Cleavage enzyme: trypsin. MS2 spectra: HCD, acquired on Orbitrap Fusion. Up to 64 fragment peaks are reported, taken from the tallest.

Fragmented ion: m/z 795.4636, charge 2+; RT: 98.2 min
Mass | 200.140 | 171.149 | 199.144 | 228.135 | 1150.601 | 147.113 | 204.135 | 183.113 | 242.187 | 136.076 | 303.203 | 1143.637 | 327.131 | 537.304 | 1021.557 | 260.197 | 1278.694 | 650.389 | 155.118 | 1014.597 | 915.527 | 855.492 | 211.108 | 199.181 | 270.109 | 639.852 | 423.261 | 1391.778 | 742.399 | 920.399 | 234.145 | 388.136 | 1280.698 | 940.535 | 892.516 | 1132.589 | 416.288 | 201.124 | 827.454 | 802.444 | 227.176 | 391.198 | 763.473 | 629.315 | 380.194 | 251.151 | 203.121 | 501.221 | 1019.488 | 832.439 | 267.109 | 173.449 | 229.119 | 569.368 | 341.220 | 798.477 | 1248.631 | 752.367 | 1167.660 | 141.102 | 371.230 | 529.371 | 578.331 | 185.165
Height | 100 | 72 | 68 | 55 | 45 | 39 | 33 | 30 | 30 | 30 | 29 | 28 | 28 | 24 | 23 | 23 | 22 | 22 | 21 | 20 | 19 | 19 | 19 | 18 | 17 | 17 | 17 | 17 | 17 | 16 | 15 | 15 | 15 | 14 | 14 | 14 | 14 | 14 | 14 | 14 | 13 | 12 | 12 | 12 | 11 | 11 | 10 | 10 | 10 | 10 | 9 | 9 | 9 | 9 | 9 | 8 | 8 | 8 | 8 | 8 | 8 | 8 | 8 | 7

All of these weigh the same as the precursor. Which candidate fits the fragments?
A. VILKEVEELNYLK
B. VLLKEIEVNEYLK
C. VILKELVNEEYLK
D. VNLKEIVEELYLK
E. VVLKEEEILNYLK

E, namely VVLKEEEILNYLK.

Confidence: very high
Assignments:
imm Y 136.08
y1 147.11
a2 171.15
b2 199.14
y2-H2O 242.19
y2 260.20
internal ILN 341.22
internal LKE 371.23
internal EEE 388.14
internal LNY 391.20
y3 423.26
internal EEEI 501.22
y4 537.30
b5 569.37
y10++ 639.85
y5 650.39
y6 763.47
b7 827.45
y7 892.52
b8 940.54
y8 1021.56
y9-H2O 1132.59
y9 1150.60
b10 1167.66
y10 1278.69
y11 1391.78